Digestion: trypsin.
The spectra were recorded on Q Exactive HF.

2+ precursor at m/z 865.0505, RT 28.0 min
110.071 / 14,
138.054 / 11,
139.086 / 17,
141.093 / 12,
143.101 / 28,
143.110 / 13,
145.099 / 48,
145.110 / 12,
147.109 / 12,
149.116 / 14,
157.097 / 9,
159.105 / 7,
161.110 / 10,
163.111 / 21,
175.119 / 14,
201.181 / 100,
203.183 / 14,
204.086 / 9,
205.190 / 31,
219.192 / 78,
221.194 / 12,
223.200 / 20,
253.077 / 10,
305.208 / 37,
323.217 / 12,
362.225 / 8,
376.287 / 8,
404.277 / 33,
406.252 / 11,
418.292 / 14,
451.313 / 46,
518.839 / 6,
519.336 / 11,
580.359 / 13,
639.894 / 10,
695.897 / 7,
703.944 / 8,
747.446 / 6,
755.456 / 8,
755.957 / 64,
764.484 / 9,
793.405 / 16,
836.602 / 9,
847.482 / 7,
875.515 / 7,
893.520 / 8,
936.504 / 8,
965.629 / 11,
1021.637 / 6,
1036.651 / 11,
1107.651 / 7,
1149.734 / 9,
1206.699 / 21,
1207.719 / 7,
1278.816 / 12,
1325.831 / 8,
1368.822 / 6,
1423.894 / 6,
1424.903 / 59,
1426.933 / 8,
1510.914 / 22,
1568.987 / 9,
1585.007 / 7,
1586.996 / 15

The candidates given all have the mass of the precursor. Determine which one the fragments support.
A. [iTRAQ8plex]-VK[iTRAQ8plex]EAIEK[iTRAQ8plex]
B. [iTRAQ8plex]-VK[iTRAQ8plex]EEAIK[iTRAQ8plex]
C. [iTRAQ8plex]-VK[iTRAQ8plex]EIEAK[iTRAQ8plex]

A, sequence [iTRAQ8plex]-VK[iTRAQ8plex]EAIEK[iTRAQ8plex].

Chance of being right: 98%
Peak annotations: a1 = 376.287, b1 = 404.277, y1 = 451.313, b4^2 = 518.839, y2 = 580.359, b6^2 = 639.894, y4-NH3 = 747.446, y4 = 764.484, y5-H2O = 875.515, y5 = 893.520, b3 = 965.629, b4 = 1036.651, b5 = 1149.734, y6 = 1325.831